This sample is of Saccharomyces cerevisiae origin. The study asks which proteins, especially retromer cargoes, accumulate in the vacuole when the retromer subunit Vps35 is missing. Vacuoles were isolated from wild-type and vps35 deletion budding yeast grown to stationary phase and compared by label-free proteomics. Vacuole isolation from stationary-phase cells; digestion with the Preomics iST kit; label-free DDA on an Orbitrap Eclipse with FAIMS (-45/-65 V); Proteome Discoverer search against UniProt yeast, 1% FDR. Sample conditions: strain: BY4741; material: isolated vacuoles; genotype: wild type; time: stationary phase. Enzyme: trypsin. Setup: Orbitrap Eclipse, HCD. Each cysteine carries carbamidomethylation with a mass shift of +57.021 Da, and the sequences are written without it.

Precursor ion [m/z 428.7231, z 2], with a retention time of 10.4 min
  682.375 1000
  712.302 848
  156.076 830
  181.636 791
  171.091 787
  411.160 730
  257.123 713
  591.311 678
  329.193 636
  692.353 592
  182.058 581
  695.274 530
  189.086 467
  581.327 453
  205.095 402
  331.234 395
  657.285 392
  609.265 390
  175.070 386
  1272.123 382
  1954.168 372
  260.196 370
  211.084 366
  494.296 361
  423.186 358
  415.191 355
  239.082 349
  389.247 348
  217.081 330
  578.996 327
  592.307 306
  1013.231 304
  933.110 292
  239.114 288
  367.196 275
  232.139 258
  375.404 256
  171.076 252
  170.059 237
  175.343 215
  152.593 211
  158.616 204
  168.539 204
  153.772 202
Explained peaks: 260.196: y2; 331.234: y3; 494.296: y4; 581.327: y5; 682.375: y6; 175.070: b2
Best match: SSTSYAIK
Conf.: 99%
Could also be: none in contention
Mods: none
Formula: C37H61N9O14
Calculated monoisotopic mass: 855.4338 Da
Mass error: -2.5 ppm
Share of listed intensity explained: 16%
Backbone bonds with an ion: 5 of 7
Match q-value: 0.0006
Organism: Saccharomyces cerevisiae
Specificity: one end was not made by the enzyme